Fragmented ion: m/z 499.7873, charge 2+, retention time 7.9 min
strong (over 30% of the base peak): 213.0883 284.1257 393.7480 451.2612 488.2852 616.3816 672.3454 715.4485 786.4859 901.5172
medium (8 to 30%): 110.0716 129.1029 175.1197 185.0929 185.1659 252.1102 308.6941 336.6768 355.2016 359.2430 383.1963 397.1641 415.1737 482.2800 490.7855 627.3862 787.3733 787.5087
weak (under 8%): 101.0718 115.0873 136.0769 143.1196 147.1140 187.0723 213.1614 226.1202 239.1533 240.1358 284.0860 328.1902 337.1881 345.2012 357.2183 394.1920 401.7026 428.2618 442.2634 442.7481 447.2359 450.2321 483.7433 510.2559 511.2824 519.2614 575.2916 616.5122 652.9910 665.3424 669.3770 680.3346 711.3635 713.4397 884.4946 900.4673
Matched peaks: 175.1197 -> y_1+ +R, 359.2430 -> y_3+ +AL, 488.2852 -> y_4+ +E, 616.3816 -> y_5+ +K, 308.6941 -> y_5++, 715.4485 -> y_6+ +V, 786.4859 -> y_7+ +A, 393.7480 -> y_7++, 901.5172 -> y_8+ +D, 451.2612 -> y_8++, 213.0883 -> b_2+ +PD, 284.1257 -> b_3+ +A, 383.1963 -> b_4+ +V, 711.3635 -> b_7+ +KEA, 884.4946 -> y_8-NH3+, 442.7481 -> y_8-NH3++, 185.0929 -> a_2+, 355.2016 -> a_4+, 490.7855 -> precursor-H2O++, 187.0723 -> int. DA, 357.2183 -> int. VKE
Ranking:
1) PDAVKEALR, 0.99
Modified residues: none; Chemical formula: C43H75N13O14; Monoisotopic mass: 997.5556 Da; Precursor mass error: +4.4 ppm; Bond coverage: 8 of 8; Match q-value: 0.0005; Source protein: Serine--tRNA ligase (serS, A0A8S0W1T1); Location: 11-19; Species: Acididesulfobacillus acetoxydans; Observed mass: 997.560 Da; Cleavage: one end was not made by the enzyme

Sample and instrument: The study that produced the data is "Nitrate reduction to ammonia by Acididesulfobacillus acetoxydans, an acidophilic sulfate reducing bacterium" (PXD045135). The sample analysed here came from Acididesulfobacillus acetoxydans. The sample: strain: DSM 29876; material: cells; medium: anoxic basal medium with glycerol and yeast extract; time: mid-exponential phase; treatment: sulfate as electron acceptor (20 mM sulfate). Digestion of the proteins employed trypsin. Mass spectrometer Orbitrap Exploris 480, fragmentation HCD.